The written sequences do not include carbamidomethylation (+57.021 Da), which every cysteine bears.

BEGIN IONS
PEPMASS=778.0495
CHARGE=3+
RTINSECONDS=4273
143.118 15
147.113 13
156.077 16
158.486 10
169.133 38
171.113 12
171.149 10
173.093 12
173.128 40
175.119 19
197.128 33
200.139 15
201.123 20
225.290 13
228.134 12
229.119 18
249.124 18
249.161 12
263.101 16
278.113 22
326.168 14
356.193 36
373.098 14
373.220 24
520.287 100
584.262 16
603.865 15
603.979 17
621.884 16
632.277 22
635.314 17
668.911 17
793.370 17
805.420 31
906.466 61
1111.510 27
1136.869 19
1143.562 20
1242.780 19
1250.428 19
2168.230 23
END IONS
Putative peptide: YNTAAEFTQVSTITAVDFPTR - 90%
Calculated mass: 2331.1383 Da
Mass error: -5.0 ppm
Share of listed intensity explained: 34%
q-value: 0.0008
Observed mass: 2331.127 Da
Residues the ladder does not order: Y1-N2, T3-I13, A15-V16, P19-T20
What each peak is:
175.119: y1 +R
373.220: y3 +PT
520.287: y4 +F
635.314: y5 +D
805.420: y7 +AV
906.466: y8 +T
278.113: b2 +YN
356.193: y3-NH3

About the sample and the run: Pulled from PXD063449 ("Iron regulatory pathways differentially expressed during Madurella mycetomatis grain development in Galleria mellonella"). The sample analysed here came from Madurella mycetomatis. Recorded for this sample: strain: MM55; material: mycelia; treatment: iron limitation; time: 7 days; medium: iron-deplete yeast nitrogen base with glucose and glutamine, pH 6.5; extract: SDS lysate, FASP tryptic digest. Cleavage enzyme: trypsin. Precursors were fragmented using HCD; instrument: Q Exactive.